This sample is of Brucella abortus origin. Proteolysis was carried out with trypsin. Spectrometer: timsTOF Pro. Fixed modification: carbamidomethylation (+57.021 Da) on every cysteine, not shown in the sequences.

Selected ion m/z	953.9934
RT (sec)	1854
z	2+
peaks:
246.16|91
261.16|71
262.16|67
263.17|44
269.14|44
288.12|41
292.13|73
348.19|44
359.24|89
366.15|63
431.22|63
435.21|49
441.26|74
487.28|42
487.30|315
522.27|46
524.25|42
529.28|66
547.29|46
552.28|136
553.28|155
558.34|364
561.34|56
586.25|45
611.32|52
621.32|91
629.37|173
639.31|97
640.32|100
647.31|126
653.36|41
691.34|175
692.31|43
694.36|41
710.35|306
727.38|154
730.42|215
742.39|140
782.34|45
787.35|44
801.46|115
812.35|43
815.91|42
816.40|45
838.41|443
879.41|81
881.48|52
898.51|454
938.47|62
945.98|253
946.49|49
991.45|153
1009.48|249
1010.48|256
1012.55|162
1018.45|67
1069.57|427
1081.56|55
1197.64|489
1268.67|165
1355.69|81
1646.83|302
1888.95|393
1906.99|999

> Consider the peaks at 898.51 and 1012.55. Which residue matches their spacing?
The step is 114.04; asparagine (N) has residue mass 114.04 and matches it.

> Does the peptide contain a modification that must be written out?
No modifications to list.

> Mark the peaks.
1906.99 is precursor; 1197.64 is y12; 898.51 is y9; 838.41 is b7; 1069.57 is y11; 558.34 is y5; 487.30 is y4; 710.35 is b6; 1646.83 is y16; 1010.48 is b9 isotope; 1009.48 is b9; 730.42 is y7; 629.37 is y6; 1268.67 is y13; 1012.55 is y10; 991.45 is b9-H2O; 742.39 is y15++; 552.28 is b4; 801.46 is y8; 639.31 is b5; 246.16 is y2; 359.24 is y3; 1355.69 is y14; 292.13 is internal YQ; 261.16 is b2; 611.32 is a5; 881.48 is y9-NH3

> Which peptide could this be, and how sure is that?
#1 FIYQSAQGNPATAAQIAR [99%]

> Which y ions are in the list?
y2, y3, y4, y5, y6, y7, y8, y9, y10, y11, y12, y13, y14, y15 and y16.

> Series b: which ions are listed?
b2, b4, b5, b6, b7 and b9.

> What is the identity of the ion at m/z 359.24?
m/z 359.24 is assigned as y3, that is, the last 3 residues (IAR), charge 1+.